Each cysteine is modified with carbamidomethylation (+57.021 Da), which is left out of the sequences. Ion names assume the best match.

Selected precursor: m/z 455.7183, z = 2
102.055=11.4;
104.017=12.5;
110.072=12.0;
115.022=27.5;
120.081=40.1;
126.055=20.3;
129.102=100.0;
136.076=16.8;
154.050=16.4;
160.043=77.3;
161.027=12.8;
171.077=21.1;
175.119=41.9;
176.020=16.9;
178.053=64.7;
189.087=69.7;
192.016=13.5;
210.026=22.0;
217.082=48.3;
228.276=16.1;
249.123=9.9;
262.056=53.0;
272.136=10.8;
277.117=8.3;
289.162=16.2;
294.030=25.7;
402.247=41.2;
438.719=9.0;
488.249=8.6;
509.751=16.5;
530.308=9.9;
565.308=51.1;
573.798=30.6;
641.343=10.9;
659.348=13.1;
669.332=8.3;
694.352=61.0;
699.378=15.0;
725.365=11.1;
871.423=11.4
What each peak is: y1 175.119; y2 289.162; y3 402.247; y4 565.308; y5 694.352; b2 217.082; y2-NH3 272.136; a2 189.087; immonium E 102.055; immonium Y 136.076
Top hit: SEEYLNR (prob. 98%)
Modifications: none; Cleavages seen: 5 of 6

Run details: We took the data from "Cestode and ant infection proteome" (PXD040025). The biological material was derived from Temnothorax nylanderi. The protease here was trypsin. The mass spectrometer used was Q Exactive HF, with HCD as the fragmentation method.